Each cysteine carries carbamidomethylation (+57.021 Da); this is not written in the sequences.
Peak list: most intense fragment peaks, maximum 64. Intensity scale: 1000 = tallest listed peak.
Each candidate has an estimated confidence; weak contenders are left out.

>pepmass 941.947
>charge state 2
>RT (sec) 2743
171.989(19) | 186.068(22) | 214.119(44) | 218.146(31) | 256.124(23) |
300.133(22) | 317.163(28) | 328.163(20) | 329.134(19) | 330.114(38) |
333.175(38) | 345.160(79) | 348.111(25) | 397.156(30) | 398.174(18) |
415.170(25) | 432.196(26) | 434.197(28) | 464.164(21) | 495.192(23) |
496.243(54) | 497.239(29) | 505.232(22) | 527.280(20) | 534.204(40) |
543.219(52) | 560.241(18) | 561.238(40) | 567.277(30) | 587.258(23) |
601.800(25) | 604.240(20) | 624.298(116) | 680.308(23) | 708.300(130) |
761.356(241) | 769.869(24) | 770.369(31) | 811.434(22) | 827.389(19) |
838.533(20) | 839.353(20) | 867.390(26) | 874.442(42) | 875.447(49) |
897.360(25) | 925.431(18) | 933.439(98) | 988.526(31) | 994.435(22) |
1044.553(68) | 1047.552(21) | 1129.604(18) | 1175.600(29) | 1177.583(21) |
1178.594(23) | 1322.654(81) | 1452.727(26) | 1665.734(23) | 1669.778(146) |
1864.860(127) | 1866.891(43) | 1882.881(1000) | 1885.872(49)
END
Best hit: NVMSEFMGLIHGAYDAK (99%)
Mods: none; Elemental formula: C83H127N21O25S2; Calculated mass: 1881.8753 Da; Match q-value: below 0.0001; Protein: Homogentisate 1,2-dioxygenase (hmgA, B8H072); Position in protein: 328-344; Protein's organism: Caulobacter vibrioides; Neutral mass: 1881.879 Da; Order not shown by the fragments: N1-V2, G8-L9, A16-K17
Fragment assignments:
| m/z | ion |
|---|---|
| 333.175 | y3 |
| 496.243 | y4 |
| 567.277 | y5 |
| 624.298 | y6 |
| 761.356 | y7 |
| 874.442 | y8 |
| 1044.553 | y10 |
| 1175.600 | y11 |
| 1322.654 | y12 |
| 769.869 | y14 2+ |
| 1669.778 | y15 |
| 214.119 | b2 |
| 345.160 | b3 |
| 432.196 | b4 |
| 561.238 | b5 |
| 708.300 | b6 |
| 839.353 | b7 |
| 1665.734 | b15 |
| 415.170 | b4-NH3 |
| 543.219 | b5-H2O |
| 317.163 | a3 |
| 680.308 | a6 |
| 933.439 | parent-NH3 2+ |
| 1882.881 | parent |
| 495.192 | int MSEF |
| 770.369 | y14 2+ M+1 |

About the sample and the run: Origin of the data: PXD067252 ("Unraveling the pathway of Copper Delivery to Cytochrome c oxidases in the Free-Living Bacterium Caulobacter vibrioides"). Derived from Caulobacter vibrioides NA1000. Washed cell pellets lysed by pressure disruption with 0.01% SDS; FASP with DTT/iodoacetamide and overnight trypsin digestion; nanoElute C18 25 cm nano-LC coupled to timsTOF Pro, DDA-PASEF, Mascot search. Recorded for this sample: strain: NA1000; material: whole cells. The protease used was trypsin. Data were collected on timsTOF Pro.